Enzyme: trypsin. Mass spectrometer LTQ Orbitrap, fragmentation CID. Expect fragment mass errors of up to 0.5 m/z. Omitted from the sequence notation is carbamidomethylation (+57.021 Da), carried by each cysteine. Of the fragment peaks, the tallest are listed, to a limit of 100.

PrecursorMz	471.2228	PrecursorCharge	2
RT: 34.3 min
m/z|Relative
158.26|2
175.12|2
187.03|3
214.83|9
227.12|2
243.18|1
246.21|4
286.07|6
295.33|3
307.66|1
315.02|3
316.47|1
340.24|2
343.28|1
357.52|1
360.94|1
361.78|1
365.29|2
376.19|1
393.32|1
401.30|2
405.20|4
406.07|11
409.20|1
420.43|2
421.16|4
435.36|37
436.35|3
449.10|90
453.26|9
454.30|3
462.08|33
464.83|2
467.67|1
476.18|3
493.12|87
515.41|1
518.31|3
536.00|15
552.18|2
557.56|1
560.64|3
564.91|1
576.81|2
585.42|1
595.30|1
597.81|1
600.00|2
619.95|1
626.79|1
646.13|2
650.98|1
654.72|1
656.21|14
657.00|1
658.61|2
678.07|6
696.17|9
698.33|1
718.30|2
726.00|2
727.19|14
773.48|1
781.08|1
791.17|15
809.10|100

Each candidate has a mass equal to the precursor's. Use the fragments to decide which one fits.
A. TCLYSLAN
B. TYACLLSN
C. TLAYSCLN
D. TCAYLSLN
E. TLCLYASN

Which one? C, TLAYSCLN.

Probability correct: 99%
Fragment annotation: y3 = 406.07, y4 = 493.12, y5 = 656.21, y6 = 727.19, b3 = 286.07, b4 = 449.10, b5 = 536.00, b6 = 696.17, b7 = 809.10, b7-18 = 791.17, a2 = 187.03, a4 = 421.16, precursor-18^2 = 462.08